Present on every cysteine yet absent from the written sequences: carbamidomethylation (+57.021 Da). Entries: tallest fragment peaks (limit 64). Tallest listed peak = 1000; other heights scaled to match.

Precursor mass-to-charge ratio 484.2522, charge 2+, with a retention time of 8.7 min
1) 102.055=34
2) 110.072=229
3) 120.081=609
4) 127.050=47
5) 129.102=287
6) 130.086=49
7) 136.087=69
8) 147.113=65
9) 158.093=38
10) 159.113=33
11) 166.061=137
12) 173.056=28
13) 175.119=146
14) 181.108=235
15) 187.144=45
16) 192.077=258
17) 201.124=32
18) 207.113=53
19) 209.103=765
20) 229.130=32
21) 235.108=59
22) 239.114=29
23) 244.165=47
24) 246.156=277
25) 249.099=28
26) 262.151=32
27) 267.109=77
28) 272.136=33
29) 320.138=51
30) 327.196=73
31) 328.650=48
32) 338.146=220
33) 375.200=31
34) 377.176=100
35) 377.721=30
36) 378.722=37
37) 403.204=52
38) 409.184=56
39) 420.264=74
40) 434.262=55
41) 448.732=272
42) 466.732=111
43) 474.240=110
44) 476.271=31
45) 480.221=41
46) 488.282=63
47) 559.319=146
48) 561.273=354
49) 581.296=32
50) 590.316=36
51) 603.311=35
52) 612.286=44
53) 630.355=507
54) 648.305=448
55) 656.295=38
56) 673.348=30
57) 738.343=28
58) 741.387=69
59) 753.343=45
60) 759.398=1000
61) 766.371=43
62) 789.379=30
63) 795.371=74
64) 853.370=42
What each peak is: 175.119 [y1]; 246.156 [y2]; 375.200 [y3]; 488.282 [y4]; 559.319 [y5]; 630.355 [y6]; 759.398 [y7]; 448.732 [y8^2]; 209.103 [b2]; 338.146 [b3]; 409.184 [b4]; 480.221 [b5]; 158.093 [y1-NH3]; 229.130 [y2-NH3]; 741.387 [y7-H2O]; 320.138 [b3-H2O]; 181.108 [a2]; 239.114 [int HE-CO]; 249.099 [int HE-H2O]; 267.109 [int HE]; 102.055 [E immonium]; 110.072 [H immonium]
Call: AHEAALEAR 99%
Chemical formula: C40H66N14O14
Explained intensity: 53%
Bonds covered: 8 of 8
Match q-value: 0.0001
Protein match: ELKS/Rab6-interacting/CAST family member 1 (ERC1, Q8IUD2)
Residues: 720-728
Neutral mass: 966.490 Da
Residues the ladder does not order: none
Another precursor seems to contribute: GDFSSANNR, 2+, precursor 484.22. Ions: 173.056 [b2]; 403.204 [y3]; 474.240 [y4]; 561.273 [y5]; 648.305 [y6]; 795.371 [y7]

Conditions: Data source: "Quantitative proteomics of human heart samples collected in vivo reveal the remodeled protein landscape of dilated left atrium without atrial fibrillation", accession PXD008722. The sample under study is from Homo sapiens. Conditions of this sample: material: right atrium biopsy; clinical group: mitral valve regurgitation; fraction: 7. The digesting enzyme was trypsin. Setup: Q Exactive, HCD.